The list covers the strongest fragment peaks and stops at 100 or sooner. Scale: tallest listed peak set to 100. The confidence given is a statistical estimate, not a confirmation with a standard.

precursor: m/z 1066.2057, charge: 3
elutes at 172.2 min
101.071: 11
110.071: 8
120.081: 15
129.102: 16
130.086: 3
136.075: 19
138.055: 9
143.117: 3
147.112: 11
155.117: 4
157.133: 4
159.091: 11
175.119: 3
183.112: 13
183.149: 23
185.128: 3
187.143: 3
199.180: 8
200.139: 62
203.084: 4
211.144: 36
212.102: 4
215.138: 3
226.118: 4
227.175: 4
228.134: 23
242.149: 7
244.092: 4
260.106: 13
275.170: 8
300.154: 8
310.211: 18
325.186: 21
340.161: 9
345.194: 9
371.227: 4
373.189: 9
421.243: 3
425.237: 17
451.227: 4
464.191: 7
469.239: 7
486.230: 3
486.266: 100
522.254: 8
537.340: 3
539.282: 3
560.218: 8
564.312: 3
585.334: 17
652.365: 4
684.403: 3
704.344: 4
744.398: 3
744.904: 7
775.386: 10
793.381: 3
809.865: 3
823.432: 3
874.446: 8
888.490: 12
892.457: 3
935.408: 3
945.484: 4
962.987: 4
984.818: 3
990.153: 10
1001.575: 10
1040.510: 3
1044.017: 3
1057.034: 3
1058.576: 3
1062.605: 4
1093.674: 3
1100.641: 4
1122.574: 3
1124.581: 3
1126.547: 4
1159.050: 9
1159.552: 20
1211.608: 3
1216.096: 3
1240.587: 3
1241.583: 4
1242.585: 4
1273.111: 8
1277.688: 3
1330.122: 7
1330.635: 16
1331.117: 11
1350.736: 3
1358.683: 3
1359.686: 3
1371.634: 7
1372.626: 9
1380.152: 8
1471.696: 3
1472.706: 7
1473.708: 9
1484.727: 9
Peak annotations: 147.112 = y1 +K, 275.170 = y2 +Q, 486.266 = y4 +PN, 585.334 = y5 +V, 684.403 = y6 +V, 888.490 = y8 +GF, 1001.575 = y9 +I, 1100.641 = y10 +V, 1350.736 = y12 +SY, 744.398 = y13²⁺ +H, 1044.017 = y18²⁺, 1159.552 = y20²⁺ +C[+57.0215]A, 1216.096 = y21²⁺ +I, 1273.111 = y22²⁺ +N, 1330.635 = y23²⁺ +D, 1380.152 = y24²⁺ +V, 228.134 = b2 +NL, 325.186 = b3 +P, 537.340 = b5 +LV, 652.365 = b6 +D, 129.102 = y1-H2O, 130.086 = y1-NH3, 469.239 = y4-NH3, 1371.634 = y24-NH3²⁺, 421.243 = b4-NH3, 200.139 = a2, 183.149 = int. LP-CO, 211.144 = int. LP, 212.102 = int. PN, 310.211 = int. PLV, 340.161 = int. PNQ, 425.237 = int. PLVD, 539.282 = int. PLVDN, 101.071 = imm Q, 110.071 = imm H, 120.081 = imm F, 136.075 = imm Y
ID: NLPLVDNIC[+57.0215]AYAN[+0.9840]SYHSYVIGFVVPNQK (55%) / NLPLVDNIC[+57.0215]AYANSYHSYVIGFVVPNQK at M+1 (25%) / NLPLVDN[+0.9840]IC[+57.0215]AYANSYHSYVIGFVVPNQK (10%)
Protein's organism: Homo sapiens

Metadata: The biological source of the sample is Homo sapiens. Experimental condition: method: strong cation exchange fractionation; extract: strong cation exchange peptide fraction; fraction: SCX fraction X. Protease for the digest: trypsin. Tandem mass spectra were obtained by HCD.